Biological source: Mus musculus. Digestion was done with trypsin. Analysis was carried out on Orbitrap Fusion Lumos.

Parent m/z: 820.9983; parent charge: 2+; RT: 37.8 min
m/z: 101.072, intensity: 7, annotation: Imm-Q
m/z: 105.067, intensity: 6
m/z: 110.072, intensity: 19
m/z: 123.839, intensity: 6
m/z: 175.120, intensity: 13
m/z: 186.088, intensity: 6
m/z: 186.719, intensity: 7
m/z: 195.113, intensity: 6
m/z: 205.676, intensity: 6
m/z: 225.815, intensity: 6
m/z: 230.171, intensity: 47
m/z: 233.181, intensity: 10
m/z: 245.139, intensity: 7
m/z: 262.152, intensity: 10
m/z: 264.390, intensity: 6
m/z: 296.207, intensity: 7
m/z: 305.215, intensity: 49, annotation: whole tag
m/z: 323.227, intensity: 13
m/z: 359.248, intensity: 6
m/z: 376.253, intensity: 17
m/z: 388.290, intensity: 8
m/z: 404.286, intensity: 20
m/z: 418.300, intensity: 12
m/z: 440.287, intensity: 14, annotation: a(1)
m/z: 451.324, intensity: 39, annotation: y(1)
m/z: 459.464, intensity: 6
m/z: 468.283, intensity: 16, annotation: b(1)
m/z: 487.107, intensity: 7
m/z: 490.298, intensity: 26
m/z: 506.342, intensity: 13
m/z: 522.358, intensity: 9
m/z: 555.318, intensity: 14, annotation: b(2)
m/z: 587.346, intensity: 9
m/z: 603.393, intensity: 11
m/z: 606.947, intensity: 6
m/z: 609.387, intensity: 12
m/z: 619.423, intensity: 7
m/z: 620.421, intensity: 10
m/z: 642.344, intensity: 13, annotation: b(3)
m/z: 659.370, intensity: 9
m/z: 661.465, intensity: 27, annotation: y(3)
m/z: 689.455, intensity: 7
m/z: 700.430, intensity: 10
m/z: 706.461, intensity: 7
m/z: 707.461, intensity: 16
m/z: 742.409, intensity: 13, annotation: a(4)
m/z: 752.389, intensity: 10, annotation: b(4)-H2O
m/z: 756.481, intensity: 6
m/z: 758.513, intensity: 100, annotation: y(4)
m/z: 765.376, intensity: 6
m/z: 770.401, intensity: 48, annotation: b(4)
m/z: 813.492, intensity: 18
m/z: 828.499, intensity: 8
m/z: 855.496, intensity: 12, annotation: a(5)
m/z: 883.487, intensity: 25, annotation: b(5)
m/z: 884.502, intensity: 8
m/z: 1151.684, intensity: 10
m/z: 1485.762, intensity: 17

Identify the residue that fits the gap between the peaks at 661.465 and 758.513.
The spacing comes out at 97.048. That corresponds to proline (P), residue mass 97.053.

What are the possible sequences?
(tmtpro)-YSSQLPPLK(tmtpro), 99%